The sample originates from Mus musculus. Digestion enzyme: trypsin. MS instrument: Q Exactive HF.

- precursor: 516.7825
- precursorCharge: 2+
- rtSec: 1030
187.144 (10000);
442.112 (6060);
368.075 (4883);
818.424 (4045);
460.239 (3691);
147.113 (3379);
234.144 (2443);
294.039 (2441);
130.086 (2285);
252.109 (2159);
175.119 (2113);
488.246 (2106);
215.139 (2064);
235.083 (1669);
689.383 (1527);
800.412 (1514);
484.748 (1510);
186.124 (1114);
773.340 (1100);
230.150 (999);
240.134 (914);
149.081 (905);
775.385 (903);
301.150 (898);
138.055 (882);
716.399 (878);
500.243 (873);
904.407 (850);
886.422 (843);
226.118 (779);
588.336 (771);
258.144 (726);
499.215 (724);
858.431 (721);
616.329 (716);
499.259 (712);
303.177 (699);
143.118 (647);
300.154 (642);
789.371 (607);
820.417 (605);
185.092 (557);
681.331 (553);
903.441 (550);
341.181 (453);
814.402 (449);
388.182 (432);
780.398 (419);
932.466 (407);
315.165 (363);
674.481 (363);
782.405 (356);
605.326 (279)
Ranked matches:
1. TLETKPESK (confidence 99%)
Molecular formula: C44H77N11O17
Calculated monoisotopic mass: 1031.5499 Da
Mass error: +0.5 ppm
Explained intensity: 42%
Backbone bonds with an ion: 6 of 8
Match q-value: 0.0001
Measured neutral mass: 1031.550 Da
Residues whose order the peaks leave open: T1-L2, P6-E7
Explained peaks: y1-NH3 130.086, y1 147.113, a2 187.144, b2 215.139, internal TK 230.150, y2 234.144, y4 460.239, y5 588.336, y6 689.383, y7-H2O 800.412, y7 818.424